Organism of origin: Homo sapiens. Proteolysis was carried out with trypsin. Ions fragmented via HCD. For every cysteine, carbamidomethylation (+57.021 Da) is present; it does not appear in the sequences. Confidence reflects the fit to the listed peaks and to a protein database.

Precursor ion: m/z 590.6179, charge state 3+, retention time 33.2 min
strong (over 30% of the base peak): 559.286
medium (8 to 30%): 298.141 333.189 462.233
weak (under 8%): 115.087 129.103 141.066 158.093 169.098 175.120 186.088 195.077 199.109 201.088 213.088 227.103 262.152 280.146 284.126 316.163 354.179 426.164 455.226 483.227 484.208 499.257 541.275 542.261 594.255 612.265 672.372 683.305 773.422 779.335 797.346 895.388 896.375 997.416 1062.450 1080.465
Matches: {"GGAPAEGEGAAETLPEASR": 0.95}
Molecular formula: C72H116N22O30
Monoisotopic mass: 1768.8228 Da
Explained intensity: 85%
Species: Homo sapiens
Order not shown by the fragments: G1-A3, P4-A5, G7-A10, A11-E12
Fragment assignments: y1 175.12, y2 262.15, y3 333.19, y4 462.23, y5 559.29, y5++ 280.15, y6 672.37, y7 773.42, b3 186.09, b5 354.18, b6 483.23, b10 797.35, y3-NH3 316.16, y5-H2O 541.28, y5-NH3 542.26, b10-H2O 779.34, b13-H2O 1080.47, a3 158.09, a6 455.23, internal-AP 169.10, internal-PE-CO 199.11, internal-AE 201.09, internal-PE 227.10, internal-PAE 298.14, internal-PAEGE 484.21